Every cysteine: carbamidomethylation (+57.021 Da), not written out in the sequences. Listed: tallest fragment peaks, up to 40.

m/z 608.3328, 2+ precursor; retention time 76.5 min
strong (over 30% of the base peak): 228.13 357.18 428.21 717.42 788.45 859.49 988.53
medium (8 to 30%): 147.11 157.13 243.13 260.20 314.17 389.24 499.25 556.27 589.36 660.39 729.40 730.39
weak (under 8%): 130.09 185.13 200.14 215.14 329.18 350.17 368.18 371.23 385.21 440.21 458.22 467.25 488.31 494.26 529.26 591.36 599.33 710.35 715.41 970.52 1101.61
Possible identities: {"(+43.01)-ALEAAGATVEIK": "90%"}
Calculated monoisotopic mass: 1214.6507 Da | Mass error: +0.3 ppm | Matched intensity: 89% | Backbone bonds with an ion: 11 of 11 | Protein's organism: Dehalococcoides mccartyi | Measured neutral mass: 1214.651 Da | Residues the ladder does not order: none
Peaks accounted for: 147.11 [y1]; 260.20 [y2]; 389.24 [y3]; 488.31 [y4]; 589.36 [y5]; 660.39 [y6]; 717.42 [y7]; 788.45 [y8]; 859.49 [y9]; 988.53 [y10]; 1101.61 [y11]; 228.13 [b2]; 357.18 [b3]; 428.21 [b4]; 499.25 [b5]; 556.27 [b6]; 130.09 [y1-17]; 371.23 [y3-18]; 970.52 [y10-18]; 710.35 [b8-18]; 200.14 [a2]; 329.18 [a3]; 599.33 [precursor-18^2+]; 215.14 [int(LE-28)]; 243.13 [int(LE)]; 314.17 [int(LEA)]; 385.21 [int(LEAA)]

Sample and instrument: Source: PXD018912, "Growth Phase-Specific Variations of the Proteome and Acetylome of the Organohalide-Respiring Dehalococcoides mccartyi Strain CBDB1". The sample derives from Dehalococcoides mccartyi CBDB1. Urea lysis with freeze/thaw and sonication, DTT/IAA, trypsin digestion, C18 desalting; acetyl-lysine peptides enriched with PTMScan antibody beads; nanoLC C18 100 min gradient, Orbitrap Fusion or Q Exactive HF, HCD data-dependent acquisition. Conditions of this sample: strain: CBDB1; material: cells; medium: carbonate-buffered synthetic medium with acetate, hydrogen and 1,2,3-trichlorobenzene. Cleaved with trypsin.